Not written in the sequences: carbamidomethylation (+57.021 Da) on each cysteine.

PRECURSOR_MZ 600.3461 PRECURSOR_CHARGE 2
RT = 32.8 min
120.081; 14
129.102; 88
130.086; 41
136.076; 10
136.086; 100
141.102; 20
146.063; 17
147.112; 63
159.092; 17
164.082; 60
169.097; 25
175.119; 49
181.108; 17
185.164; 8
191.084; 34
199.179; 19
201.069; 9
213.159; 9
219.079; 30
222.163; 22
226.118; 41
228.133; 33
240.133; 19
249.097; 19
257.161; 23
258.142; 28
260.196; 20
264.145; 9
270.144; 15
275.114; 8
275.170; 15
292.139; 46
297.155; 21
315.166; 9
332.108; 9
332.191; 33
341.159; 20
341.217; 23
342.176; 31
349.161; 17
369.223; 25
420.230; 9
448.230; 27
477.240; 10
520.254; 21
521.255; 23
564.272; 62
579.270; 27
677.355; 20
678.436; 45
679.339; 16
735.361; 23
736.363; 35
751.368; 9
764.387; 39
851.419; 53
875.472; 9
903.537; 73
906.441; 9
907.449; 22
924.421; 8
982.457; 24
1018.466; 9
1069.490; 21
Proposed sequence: APQPQPIVPPR (near certain)
Elemental formula: C55H90N16O14
Mass error: -3.8 ppm
Explained intensity: 12%
Bonds covered: 4 of 10
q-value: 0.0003
From protein: Histone-lysine N-methyltransferase KMT5C (Kmt5c, Q6Q783)
Protein positions: 322-332
Order not shown by the fragments: A1-P2, P4-V8
Ions assigned: 903.537: y8 | 175.119: y1 | 369.223: y3 | 169.097: b2 | 297.155: b3 | 141.102: a2
Apparently also in the isolation window: MSMSSISSGSAR [z=2] - 219.079: b2 | 477.240: y5 | 564.272: y6 | 677.355: y7 | 764.387: y8 | 851.419: y9 | 982.457: y10 | 1069.490: y11

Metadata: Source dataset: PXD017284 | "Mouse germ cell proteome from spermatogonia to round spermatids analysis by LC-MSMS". The sample was sourced from Mus musculus. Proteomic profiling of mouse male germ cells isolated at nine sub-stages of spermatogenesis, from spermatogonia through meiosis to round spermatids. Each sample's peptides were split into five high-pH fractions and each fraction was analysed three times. Digestion: trypsin. Run on Q Exactive HF, fragmented with HCD.